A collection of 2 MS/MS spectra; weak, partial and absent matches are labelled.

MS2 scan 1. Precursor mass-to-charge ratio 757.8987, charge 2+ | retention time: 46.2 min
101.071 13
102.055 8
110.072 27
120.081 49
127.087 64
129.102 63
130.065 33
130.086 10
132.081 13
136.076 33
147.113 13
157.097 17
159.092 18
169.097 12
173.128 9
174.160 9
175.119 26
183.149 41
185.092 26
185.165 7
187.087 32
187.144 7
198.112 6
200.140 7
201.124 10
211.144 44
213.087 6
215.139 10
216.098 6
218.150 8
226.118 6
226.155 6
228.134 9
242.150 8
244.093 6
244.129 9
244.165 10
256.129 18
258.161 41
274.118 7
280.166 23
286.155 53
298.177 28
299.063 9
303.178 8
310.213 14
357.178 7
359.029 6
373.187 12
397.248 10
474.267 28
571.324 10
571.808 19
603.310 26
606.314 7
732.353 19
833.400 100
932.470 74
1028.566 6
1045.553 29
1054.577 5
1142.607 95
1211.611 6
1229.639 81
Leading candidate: VWSPLVTEEGK(glut)R (90%)
Modifications: glutarylation on K11 | Monoisotopic mass: 1513.7777 Da | Species: Homo sapiens
Peak assignments:
- imm. E, 102.055
- SP-CO internal, 157.097
- imm. W, 159.092
- VT-CO internal, 173.128
- y1+, 175.119
- PL-CO internal, 183.149
- SP internal, 185.092
- VT internal, 201.124
- PL internal, 211.144
- a2+, 258.161
- WS internal, 274.118
- SPL-H2O internal, 280.166
- b2+, 286.155
- SPL internal, 298.177
- PLV internal, 310.213
- b3+, 373.187
- SPLV internal, 397.248
- y3+, 474.267
- y9++, 571.808
- y4+, 603.310
- y10-H2O++, 606.314
- y5+, 732.353
- y6+, 833.400
- y7+, 932.470
- y8+, 1045.553
- y9+, 1142.607
- y10+, 1229.639

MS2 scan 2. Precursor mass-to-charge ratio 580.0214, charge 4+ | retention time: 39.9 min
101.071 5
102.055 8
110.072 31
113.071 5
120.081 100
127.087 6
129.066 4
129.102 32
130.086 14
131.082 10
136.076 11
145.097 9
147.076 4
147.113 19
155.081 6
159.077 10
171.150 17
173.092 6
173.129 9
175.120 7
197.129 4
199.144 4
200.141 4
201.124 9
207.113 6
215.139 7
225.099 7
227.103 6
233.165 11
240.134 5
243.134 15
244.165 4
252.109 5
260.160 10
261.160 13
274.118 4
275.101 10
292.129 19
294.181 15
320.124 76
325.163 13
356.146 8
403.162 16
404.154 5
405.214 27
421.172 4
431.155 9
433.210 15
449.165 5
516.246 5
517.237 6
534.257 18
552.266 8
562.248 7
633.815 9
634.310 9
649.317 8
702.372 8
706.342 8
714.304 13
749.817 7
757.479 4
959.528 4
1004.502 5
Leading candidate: ASFNHFDK(glut)DHGGALGPEEFK (35%); else anything else (65%)
Peak assignments:
- GA-CO internal, 101.071
- imm. E, 102.055
- imm. H, 110.072
- imm. F, 120.081
- GP-CO internal, 127.087
- GA internal, 129.066
- y1-H2O+, 129.102
- y1-NH3+, 130.086
- a2+, 131.082
- y1+, 147.113
- GP internal, 155.081
- b2+, 159.077
- PE internal, 227.103
- NH internal, 252.109
- y2+, 294.181
- y5++, 325.163
- PEE internal, 356.146
- b4-NH3+, 403.162
- y3-H2O+, 405.214
- y4-H2O+, 534.257
- y4+, 552.266
- y5+, 649.317
- y6+, 706.342
- b12++, 714.304
- b13++, 749.817
- y10+, 1004.502

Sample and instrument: Material from Homo sapiens was analysed. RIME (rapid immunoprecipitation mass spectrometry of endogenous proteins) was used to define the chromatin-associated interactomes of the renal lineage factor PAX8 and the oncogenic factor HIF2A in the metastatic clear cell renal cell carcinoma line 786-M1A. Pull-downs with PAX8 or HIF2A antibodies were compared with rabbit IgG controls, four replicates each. The protein sample was treated with trypsin for digestion. The spectra come from Q Exactive, and fragmentation was by HCD.